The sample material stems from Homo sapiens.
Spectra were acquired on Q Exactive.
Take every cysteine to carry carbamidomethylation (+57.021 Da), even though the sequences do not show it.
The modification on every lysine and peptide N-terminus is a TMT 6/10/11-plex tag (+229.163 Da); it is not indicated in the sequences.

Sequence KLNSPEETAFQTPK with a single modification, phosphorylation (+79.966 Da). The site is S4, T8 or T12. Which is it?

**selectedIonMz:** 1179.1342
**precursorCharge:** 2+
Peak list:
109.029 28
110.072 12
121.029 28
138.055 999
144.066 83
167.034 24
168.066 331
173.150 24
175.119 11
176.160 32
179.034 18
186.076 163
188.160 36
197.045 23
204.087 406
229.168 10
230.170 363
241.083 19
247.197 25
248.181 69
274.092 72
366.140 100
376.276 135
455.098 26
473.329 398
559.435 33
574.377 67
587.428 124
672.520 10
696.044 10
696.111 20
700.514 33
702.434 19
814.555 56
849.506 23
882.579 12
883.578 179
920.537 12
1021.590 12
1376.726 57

It is on S4, making the peptide KLNS[Phospho]PEETAFQTPK. The ions y7 at 1021.590 and y10 at 1376.726 fit S4 and not T8. It is S4, and not T12, that fits y3 at 574.377, y5 at 849.506 and y10 at 1376.726.

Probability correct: 0.99
Annotated peaks: whole tag 230.170, y1 376.276, y2 473.329, a1 559.435, y3 574.377, b1 587.428, a2 672.520, b2 700.514, y4 702.434, b3 814.555, y5 849.506, b4-H3PO4 883.578, y6 920.537, y7 1021.590, y10 1376.726